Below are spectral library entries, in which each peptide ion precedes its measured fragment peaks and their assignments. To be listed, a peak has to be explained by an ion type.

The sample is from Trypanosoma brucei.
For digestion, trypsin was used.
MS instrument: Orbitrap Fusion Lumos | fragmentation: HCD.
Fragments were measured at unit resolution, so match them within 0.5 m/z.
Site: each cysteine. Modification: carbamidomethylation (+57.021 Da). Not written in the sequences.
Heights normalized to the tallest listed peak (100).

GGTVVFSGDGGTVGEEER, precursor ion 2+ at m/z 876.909
175.12 32 y(1)
198.11 15 b(3)-H2O
216.13 23 b(3)
287.19 15 y(2)-NH3 or a(4)
297.15 46 b(4)-H2O
315.18 40 b(4)
396.26 17 b(5)-H2O
562.36 20 y(4)
619.31 20 y(5)
858.48 79 y(8)-H2O
859.49 47 y(8)-H2O iso1
933.54 56 y(9)
934.55 18 b(11)
1105.58 36 y(11)
1192.57 54 y(12)
1193.56 23 y(12) iso1
1339.69 100 y(13)
1340.69 40 y(13) iso1
1438.75 36 y(14)
1439.77 18 y(14) iso1
Assignment confidence: almost certain, 99%